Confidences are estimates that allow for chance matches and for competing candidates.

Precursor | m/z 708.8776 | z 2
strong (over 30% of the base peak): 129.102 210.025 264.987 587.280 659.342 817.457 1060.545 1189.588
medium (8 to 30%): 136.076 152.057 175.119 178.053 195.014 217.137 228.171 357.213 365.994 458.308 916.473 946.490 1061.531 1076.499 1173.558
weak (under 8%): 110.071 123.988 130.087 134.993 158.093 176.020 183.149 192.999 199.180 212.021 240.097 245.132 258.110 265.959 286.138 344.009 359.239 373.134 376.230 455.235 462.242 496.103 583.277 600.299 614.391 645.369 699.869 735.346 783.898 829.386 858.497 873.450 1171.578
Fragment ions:
y1-17 158.09
y1 175.12
b2 228.17
int DVA 286.14
b3 357.21
y3 359.24
int ENE 373.13
y4 458.31
b5-17 583.28
b5 600.30
y11^2+ 659.34
precursor-18^2+ 699.87
y7 817.46
y8 946.49
y9 1060.55
y10-18 1171.58
y10 1189.59
Peptide call: VKENEPFDVALR, probability 99%
Formula: C63H101N17O20
Calculated mass: 1415.7409 Da
Mass error: -0.2 ppm
Explained intensity: 40%
Bond coverage: 8 of 11
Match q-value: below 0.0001
Species: Pseudomonas aeruginosa
Precursor neutral mass: 1415.741 Da
Order not fixed by the main ion series: P6-D8, A10-L11

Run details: This sample is of Pseudomonas aeruginosa PAO1 origin. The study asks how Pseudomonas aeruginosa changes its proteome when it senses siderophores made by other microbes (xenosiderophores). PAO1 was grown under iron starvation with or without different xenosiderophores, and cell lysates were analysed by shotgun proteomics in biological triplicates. Sample conditions: strain: PAO1; material: cell lysate; medium: iron-starvation medium. The digestion used trypsin. Measured on Q Exactive.